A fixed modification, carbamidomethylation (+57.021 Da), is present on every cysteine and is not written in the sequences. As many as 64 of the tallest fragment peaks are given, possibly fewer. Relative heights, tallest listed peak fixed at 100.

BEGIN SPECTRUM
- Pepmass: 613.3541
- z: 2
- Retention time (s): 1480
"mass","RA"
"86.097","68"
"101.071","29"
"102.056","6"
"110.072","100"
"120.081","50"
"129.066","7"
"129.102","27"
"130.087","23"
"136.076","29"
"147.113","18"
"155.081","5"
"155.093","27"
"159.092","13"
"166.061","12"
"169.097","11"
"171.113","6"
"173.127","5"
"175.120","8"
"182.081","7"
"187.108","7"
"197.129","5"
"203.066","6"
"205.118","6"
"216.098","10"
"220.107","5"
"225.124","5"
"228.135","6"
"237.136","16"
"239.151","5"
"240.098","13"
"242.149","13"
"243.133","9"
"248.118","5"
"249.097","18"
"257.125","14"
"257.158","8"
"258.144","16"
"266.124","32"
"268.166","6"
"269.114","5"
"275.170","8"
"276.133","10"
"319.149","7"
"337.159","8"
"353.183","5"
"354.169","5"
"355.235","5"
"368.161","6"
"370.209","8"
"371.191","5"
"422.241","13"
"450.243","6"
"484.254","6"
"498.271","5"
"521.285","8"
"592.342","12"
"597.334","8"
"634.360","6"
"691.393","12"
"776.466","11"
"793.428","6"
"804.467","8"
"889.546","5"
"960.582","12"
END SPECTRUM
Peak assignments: 147.113 is y1 +K | 275.170 is y2 +Q | 422.241 is y3 +F | 592.342 is y5 +GL | 776.466 is y7 +AI | 889.546 is y8 +L | 960.582 is y9 +A | 266.124 is b2 +HQ | 337.159 is b3 +A | 450.243 is b4 +L | 521.285 is b5 +A | 634.360 is b6 +I | 691.393 is b7 +G | 804.467 is b8 +L | 129.102 is y1-H2O | 130.087 is y1-NH3 | 257.158 is y2-H2O | 258.144 is y2-NH3 | 248.118 is b2-H2O | 249.097 is b2-NH3 | 319.149 is b3-H2O | 171.113 is IG internal | 242.149 is AIG internal | 276.133 is FQ internal | 355.235 is LAIG internal | 86.097 is L/I immonium | 101.071 is Q immonium | 110.072 is H immonium | 120.081 is F immonium
Candidate sequences:
- HQALAIGLFQK (near certain)
Mods: none
Precursor error: -3.5 ppm
Share of listed intensity explained: 64%
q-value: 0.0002
Precursor neutral mass: 1224.694 Da

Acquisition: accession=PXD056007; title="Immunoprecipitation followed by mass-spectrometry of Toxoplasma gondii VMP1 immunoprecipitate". Material from Toxoplasma gondii RH was analysed. Conditions of this sample: strain: RH TIR1; material: tachyzoites grown in human foreskin fibroblasts; genotype: VMP1 auxin-inducible degron, HA-tagged; treatment: no auxin (IAA); time: 48 h post-infection; extract: anti-HA immunoprecipitate. Protease for the digest: trypsin. Peptides were fragmented with HCD and the spectra were recorded on Q Exactive HF.